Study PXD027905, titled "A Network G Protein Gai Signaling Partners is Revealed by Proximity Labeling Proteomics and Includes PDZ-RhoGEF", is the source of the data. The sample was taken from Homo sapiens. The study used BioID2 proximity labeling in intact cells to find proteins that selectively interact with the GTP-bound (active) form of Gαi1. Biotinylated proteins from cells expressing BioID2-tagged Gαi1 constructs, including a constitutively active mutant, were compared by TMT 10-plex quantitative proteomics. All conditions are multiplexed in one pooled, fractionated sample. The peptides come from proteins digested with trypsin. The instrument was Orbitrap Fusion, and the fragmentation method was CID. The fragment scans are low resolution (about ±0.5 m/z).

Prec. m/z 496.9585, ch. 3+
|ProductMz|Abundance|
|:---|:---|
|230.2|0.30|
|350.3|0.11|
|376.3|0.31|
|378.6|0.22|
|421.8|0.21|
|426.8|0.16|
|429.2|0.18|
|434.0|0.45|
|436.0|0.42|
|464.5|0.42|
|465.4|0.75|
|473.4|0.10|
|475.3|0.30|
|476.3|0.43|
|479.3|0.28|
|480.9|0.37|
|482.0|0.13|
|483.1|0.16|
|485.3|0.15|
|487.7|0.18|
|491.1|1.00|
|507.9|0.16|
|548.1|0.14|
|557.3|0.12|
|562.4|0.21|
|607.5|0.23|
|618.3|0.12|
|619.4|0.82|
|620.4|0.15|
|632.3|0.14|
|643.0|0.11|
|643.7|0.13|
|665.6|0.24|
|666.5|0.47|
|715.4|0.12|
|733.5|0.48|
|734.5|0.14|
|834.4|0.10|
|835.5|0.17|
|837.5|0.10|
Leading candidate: (tmt)-ALSMTHGSVK(tmt) [99%]
Theoretical neutral mass: 1487.8536 Da
Precursor mass error: +0.1 ppm
Explained intensity: 49%
Source protein: Sodium-dependent phosphate transporter 2 (SLC20A2, Q08357)
Location: 314-323
Observed mass: 1487.854 Da
Peak assignments: 376.3 is y1; 426.8 is b6-H2O^2; 429.2 is y6^2; 436.0 is b6^2; 464.5 is b7^2; 473.4 is a3; 475.3 is y2; 491.1 is prec-H2O^3; 507.9 is b8^2; 557.3 is b9^2; 562.4 is y3; 619.4 is y4; 620.4 is y4 M+1; 632.3 is b4; 715.4 is b5-H2O; 733.5 is b5; 734.5 is b5 M+1